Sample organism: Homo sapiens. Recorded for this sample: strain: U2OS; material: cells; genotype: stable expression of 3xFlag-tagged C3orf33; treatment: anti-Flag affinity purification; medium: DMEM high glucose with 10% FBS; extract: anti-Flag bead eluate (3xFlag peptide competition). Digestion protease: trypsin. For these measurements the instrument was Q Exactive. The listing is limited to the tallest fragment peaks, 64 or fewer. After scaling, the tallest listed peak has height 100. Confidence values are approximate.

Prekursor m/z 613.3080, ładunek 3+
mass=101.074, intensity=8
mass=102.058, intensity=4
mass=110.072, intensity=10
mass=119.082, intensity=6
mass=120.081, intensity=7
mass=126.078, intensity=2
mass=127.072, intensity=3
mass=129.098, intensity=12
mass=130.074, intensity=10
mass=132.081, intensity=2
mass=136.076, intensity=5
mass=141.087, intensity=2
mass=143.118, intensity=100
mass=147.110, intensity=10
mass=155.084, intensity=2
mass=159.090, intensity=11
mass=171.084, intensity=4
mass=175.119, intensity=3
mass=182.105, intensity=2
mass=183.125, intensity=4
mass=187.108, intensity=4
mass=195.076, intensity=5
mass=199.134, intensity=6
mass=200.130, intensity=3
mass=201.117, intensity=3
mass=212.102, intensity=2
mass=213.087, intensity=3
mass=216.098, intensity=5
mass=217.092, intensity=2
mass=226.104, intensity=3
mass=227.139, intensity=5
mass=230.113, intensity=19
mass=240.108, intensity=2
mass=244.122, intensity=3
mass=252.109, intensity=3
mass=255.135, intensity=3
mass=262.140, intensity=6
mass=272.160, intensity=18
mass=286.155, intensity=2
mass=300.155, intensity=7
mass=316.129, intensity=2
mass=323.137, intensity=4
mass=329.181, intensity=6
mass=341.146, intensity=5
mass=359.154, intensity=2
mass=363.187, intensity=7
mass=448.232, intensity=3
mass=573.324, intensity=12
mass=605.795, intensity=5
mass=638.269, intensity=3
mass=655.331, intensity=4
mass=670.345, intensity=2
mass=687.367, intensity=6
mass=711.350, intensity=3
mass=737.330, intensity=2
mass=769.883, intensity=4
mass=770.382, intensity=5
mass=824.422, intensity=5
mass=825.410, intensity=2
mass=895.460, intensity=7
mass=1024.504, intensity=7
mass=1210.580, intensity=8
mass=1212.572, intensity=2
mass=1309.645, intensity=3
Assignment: [Carbamidomethyl]-LETQVWEAHNPLTDK
Confidence: 0.60
Other contenders: LE[Carbamidomethyl]TQVWEAHNPLTDK 0.15
What each peak is (best match):
| m/z | ion |
|---|---|
| 143.118 | a1 |
| 230.113 | internal-TQ |
| 272.160 | a2 |
| 573.324 | y5 |
| 159.090 | imm. W |
| 110.072 | imm. H |
| 1210.580 | y10 |
| 363.187 | y3 |
| 300.155 | b2 |
| 895.460 | y8 |
| 1024.504 | y9 |
| 687.367 | y6 |
| 329.181 | internal-TQV |
| 262.140 | y2 |
| 605.795 | y10^2 |
| 824.422 | y7 |
| 341.146 | internal-ETQ-18 |
| 770.382 | y13^2 iso1 |
| 655.331 | y11^2 |
| 769.883 | y13^2 |
| 252.109 | internal-HN |
| 1309.645 | y11 |
| 448.232 | y8^2 |
| 359.154 | internal-ETQ |
| 316.129 | internal-WE |
| 212.102 | internal-NP |
| 286.155 | internal-VW |
| 670.345 | y6-17 |